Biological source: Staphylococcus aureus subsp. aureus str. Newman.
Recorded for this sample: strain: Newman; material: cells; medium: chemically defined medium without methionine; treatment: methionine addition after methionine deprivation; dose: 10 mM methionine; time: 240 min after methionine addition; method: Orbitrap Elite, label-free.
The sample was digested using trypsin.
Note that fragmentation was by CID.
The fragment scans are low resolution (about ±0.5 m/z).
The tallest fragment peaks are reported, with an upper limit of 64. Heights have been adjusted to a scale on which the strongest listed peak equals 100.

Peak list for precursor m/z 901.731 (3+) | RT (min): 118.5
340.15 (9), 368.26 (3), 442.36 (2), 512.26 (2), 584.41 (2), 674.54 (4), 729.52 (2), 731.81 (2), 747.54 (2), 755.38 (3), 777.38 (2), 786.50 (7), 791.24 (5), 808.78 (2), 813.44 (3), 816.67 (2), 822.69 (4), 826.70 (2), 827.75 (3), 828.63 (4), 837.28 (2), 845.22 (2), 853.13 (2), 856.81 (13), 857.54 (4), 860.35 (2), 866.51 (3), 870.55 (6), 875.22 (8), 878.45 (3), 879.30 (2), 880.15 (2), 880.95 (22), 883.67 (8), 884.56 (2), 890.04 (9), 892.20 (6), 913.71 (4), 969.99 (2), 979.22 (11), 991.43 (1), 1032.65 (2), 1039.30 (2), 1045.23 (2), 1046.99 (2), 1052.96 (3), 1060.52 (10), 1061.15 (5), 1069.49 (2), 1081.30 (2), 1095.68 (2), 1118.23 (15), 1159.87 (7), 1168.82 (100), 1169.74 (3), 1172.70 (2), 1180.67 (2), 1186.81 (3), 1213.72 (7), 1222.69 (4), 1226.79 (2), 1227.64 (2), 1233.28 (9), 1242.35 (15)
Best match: [Carbamidomethyl]-YFTDYMLSYDYDADKGWHDLK
Confidence in the match: probable
PTMs: carbamidomethylation on the N-terminus; Theoretical neutral mass: 2702.1635 Da; Explained intensity: 60%; Cleavages seen: 12 of 20; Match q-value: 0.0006; Protein match: Probable branched-chain-amino-acid aminotransferase (ilvE, P63512); Protein positions: 27-47; Species: Staphylococcus aureus
Peak annotations: y6 (755.38); y7 (883.67); y9 (1069.49); y11++ (674.54); y13++ (813.44); y14++ (856.81); y15++ (913.71); y16++ (979.22); y18++ (1118.23); y19++ (1168.82); y20++ (1242.35); b2 (368.26); b6 (878.45); b19++ (1222.69); y7-NH3 (866.51); y20-H2O++ (1233.28); b12-H2O++ (808.78); a2 (340.15); y17++ or b8-H2O (1060.52); b6 iso1 (879.30); y7 iso1 (884.56)